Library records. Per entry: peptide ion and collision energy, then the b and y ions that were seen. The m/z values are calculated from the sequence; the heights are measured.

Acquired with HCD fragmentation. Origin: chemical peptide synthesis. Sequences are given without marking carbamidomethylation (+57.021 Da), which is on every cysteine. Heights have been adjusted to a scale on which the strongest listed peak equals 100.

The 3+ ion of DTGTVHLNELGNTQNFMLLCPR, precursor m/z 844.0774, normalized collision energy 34
175.119 22 = y1 / 217.082 11 = b2 / 272.172 43 = y2 / 274.103 3 = b3 /
375.151 6 = b4 / 432.202 71 = y3 / 474.219 3 = b5 / 545.286 72 = y4 /
569.280 4 = b11^2+ / 611.278 26 = b6 / 658.370 84 = y5 / 676.826 14 = b13^2+ /
724.362 26 = b7 / 789.411 100 = y6 / 797.876 3 = b15^2+ / 838.405 22 = b8 /
871.411 11 = b16^2+ / 936.479 71 = y7 / 967.448 52 = b9 / 1050.522 92 = y8 /
1080.532 40 = b10 / 1137.553 22 = b11 / 1178.557 29 = b21^2+ / 1178.581 29 = y9 /
1251.596 27 = b12 / 1279.629 9 = y10 / 1352.644 8 = b13 / 1450.693 6 = y12 /
1480.703 3 = b14

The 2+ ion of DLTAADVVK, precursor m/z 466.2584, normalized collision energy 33
147.113 64 = y1 / 229.118 51 = b2 / 246.181 29 = y2 / 330.166 11 = b3 /
345.250 17 = y3 / 352.203 3 = y7^2+ / 460.277 12 = y4 / 531.314 36 = y5 /
602.351 43 = y6 / 703.398 100 = y7

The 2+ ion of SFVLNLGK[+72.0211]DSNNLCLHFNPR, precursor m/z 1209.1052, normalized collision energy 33
175.119 29 = y1 / 235.108 100 = b2 / 272.172 52 = y2 / 334.176 84 = b3 /
386.215 42 = y3 / 447.260 14 = b4 / 533.283 55 = y4 / 561.303 11 = b5 /
670.342 69 = y5 / 674.387 14 = b6 / 783.426 28 = y6 / 1743.823 11 = y14

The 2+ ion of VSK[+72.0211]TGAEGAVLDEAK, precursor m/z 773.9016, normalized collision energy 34
147.113 13 = y1 / 187.108 5 = b2 / 218.150 19 = y2 / 347.193 12 = y3 /
387.224 11 = b3 / 462.219 30 = y4 / 488.271 7 = b4 / 575.304 41 = y5 /
616.330 2 = b6 / 674.372 18 = y6 / 680.851 3 = y13^2+ / 745.409 8 = y7 /
802.430 50 = y8 / 873.431 3 = b9 / 931.473 33 = y9 / 1002.510 18 = y10 /
1059.532 100 = y11 / 1160.579 98 = y12 / 1360.695 6 = y13 / 1447.728 4 = y14

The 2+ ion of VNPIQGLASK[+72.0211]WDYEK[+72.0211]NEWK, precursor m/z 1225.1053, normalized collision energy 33
147.113 16 = y1 / 214.119 100 = b2 / 311.171 38 = b3 / 333.192 32 = y2 /
424.255 10 = b4 / 462.235 14 = y3 / 576.278 34 = y4 / 609.336 6 = b6 /
722.420 4 = b7 / 776.394 37 = y5 / 793.457 4 = b8 / 905.436 19 = y6 /
1068.500 26 = y7 / 1183.527 20 = y8 / 1369.606 19 = y9 / 1656.754 12 = y11

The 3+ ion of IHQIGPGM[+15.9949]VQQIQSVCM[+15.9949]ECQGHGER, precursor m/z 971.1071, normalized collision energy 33
175.119 21 = y1 / 251.150 100 = b2 / 361.183 24 = y3 / 379.209 97 = b3 /
425.716 11 = b8^2+ / 492.293 23 = b4 / 498.242 13 = y4 / 549.314 11 = b5 /
555.263 20 = y5 / 603.308 11 = b11^2+ / 683.322 14 = y6 / 949.492 9 = b9 /
1077.551 10 = b10 / 1205.609 12 = b11 / 1207.540 15 = b21^2+

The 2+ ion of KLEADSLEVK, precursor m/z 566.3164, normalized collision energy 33
147.113 69 = y1 / 242.186 11 = b2 / 246.181 77 = y2 / 371.229 7 = b3 /
375.224 11 = y3 / 442.266 4 = b4 / 488.308 5 = y4 / 575.340 24 = y5 /
644.325 9 = b6 / 690.367 14 = y6 / 757.409 22 = b7 / 761.404 33 = y7 /
886.452 46 = b8 / 890.447 100 = y8 / 985.520 14 = b9 / 1003.531 72 = y9

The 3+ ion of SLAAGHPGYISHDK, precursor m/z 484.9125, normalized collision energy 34
147.113 15 = y1 / 200.103 2 = y3^2+ / 201.123 32 = b2 / 262.140 13 = y2 /
272.160 3 = b3 / 399.199 13 = y3 / 458.730 6 = y8^2+ / 486.231 20 = y4 /
527.259 5 = y9^2+ / 555.770 3 = y10^2+ / 591.289 5 = y11^2+ / 599.315 4 = y5 /
626.807 25 = y12^2+ / 762.378 3 = y6 / 819.400 13 = y7 / 854.416 3 = b9 /
916.452 100 = y8 / 1110.533 2 = y10